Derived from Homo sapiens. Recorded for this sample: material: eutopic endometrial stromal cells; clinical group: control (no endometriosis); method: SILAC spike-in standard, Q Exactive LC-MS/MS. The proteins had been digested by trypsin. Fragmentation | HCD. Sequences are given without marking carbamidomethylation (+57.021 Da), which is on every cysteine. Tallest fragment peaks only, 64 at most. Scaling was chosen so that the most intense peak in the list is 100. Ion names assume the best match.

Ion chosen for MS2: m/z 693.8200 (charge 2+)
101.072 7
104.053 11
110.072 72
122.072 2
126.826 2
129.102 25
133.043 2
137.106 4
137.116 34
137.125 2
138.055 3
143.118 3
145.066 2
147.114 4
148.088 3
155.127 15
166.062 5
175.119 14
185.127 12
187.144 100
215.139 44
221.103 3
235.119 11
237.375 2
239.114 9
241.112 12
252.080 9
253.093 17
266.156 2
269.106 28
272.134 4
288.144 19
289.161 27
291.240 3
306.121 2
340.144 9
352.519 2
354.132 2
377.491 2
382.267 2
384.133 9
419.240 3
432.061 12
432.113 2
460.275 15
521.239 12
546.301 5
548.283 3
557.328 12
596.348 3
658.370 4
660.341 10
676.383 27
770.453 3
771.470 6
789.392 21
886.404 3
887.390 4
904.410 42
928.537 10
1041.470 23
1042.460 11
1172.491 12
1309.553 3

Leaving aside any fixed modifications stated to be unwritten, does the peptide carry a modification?
None.

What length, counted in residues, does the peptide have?
A total of 11 residues.

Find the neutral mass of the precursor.
Computed: 1385.625 Da. Method: (m/z − 1.00728) × 2.

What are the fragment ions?
| m/z | ion |
|---|---|
| 175.119 | y1 +R |
| 289.161 | y2 +N |
| 546.301 | y4 +KE |
| 660.341 | y5 +N |
| 789.392 | y6 +E |
| 904.410 | y7 +D |
| 1041.470 | y8 +H |
| 521.239 | y8(2+) |
| 215.139 | b2 +TI |
| 272.134 | y2-NH3 |
| 886.404 | y7-H2O |
| 887.390 | y7-NH3 |
| 187.144 | a2 |
| 241.112 | int. MH-CO |
| 253.093 | int. HD |
| 269.106 | int. MH |
| 384.133 | int. MHD |
| 104.053 | imm M |
| 110.072 | imm H |

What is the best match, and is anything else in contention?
{"TIMHDENKENR": "99%"}

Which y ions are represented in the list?
y1, y2, y4, y5, y6, y7 and y8.